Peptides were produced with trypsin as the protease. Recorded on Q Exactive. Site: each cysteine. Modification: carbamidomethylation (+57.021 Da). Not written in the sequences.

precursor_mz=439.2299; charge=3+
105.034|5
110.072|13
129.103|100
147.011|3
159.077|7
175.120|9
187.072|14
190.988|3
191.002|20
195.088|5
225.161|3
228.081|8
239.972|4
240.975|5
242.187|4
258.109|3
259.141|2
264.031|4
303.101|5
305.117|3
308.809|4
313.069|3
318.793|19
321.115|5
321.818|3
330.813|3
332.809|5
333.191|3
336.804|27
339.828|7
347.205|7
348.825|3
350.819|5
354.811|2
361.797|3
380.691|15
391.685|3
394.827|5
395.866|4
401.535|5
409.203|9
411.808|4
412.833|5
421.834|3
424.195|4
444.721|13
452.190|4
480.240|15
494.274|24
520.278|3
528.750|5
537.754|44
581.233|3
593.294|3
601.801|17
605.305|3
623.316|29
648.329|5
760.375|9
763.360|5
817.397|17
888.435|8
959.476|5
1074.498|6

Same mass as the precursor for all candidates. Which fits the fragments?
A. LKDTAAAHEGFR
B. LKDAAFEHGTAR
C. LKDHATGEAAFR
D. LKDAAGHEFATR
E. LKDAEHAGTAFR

Selected: D, LKDAAGHEFATR.

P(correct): 0.99
Identified fragments:
- 175.12: y1
- 347.21: y3
- 494.27: y4
- 623.32: y5
- 760.38: y6
- 380.69: y6²⁺
- 817.40: y7
- 409.20: y7²⁺
- 888.44: y8
- 444.72: y8²⁺
- 959.48: y9
- 480.24: y9²⁺
- 1074.50: y10
- 537.75: y10²⁺
- 601.80: y11²⁺
- 401.54: y11³⁺
- 242.19: b2
- 259.14: y2-NH3
- 605.31: y5-H2O
- 528.75: y10-H2O²⁺
- 593.29: y11-NH3²⁺
- 225.16: b2-NH3
- 159.08: DA-CO internal
- 187.07: DA internal
- 195.09: GH internal
- 258.11: DAA internal
- 110.07: immonium H